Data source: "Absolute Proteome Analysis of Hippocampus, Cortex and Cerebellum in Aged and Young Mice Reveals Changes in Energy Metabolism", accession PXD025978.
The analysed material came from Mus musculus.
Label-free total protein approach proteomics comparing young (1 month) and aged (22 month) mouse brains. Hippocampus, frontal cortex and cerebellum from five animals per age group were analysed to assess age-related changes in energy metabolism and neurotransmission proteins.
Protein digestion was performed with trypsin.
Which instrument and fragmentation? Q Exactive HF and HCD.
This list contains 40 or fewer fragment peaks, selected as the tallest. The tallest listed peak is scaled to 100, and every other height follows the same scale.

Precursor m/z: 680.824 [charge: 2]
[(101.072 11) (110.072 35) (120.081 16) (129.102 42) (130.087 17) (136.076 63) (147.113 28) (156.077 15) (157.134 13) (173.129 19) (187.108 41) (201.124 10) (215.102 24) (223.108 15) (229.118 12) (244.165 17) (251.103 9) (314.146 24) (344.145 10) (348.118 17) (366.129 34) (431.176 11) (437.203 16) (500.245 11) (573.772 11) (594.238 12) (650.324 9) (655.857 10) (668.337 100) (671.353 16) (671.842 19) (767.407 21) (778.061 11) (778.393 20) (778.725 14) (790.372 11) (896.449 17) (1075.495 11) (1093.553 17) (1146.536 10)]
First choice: DVAGDIFHQQCK (0.90)
Theoretical neutral mass: 1359.6241 Da; Backbone bonds with an ion: 4 of 11; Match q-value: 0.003; From protein: Glucose-6-phosphate 1-dehydrogenase X (G6pdx, Q00612); Taxon: Mus musculus; Order not shown by the fragments: D1-V2, G4-I6, F7-C11
Fragment matches: 147.113 y1, 790.372 y6, 1075.495 y9, 1146.536 y10, 573.772 y10 2+, 215.102 b2, 129.102 y1-H2O, 130.087 y1-NH3, 187.108 a2, 101.072 Q immonium, 110.072 H immonium, 120.081 F immonium